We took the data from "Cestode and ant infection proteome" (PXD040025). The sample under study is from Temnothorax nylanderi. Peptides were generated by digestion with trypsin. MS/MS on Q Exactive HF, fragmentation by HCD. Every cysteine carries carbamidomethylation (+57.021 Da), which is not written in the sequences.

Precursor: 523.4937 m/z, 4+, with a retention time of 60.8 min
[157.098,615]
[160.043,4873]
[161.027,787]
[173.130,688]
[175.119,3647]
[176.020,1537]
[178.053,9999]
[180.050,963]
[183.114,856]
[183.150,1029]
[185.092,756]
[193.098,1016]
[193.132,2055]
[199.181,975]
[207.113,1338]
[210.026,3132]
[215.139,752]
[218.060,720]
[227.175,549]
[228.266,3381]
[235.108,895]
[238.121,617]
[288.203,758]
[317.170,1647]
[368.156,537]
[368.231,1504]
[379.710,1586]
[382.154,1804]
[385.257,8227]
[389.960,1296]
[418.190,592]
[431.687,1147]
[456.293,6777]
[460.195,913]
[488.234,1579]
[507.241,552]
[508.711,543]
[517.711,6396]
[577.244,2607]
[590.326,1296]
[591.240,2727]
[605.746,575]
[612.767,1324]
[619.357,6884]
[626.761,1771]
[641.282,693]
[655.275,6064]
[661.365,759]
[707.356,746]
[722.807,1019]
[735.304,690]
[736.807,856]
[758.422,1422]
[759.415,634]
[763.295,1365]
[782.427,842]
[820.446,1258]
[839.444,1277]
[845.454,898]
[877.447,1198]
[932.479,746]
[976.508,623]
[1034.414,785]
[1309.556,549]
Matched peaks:
175.119: y1 +R
288.203: y2 +I
385.257: y3 +P
193.132: y3 2+
456.293: y4 +A
619.357: y5 +Y
782.427: y6 +Y
839.444: y7 +G
185.092: b2 +PS
763.295: b7
382.154: b7 2+
431.687: b8 2+ +V
460.195: b9 2+ +G
1034.414: b10 +D
517.711: b10 2+
591.240: b11 2+ +F
626.761: b12 2+ +A
1309.556: b13 +G
655.275: b13 2+
736.807: b14 2+ +Y
368.231: y3-NH3
508.711: b10-H2O 2+
157.098: a2
735.304: a7
207.113: int YA-CO
235.108: int YA
Candidate: PSCHSGHVGDFAGYYAPIR (confidence 99%)
Formula: C93H131N27O27S | Bonds covered: 13 of 18 | Residues whose order the peaks leave open: P1-S2, C3-H7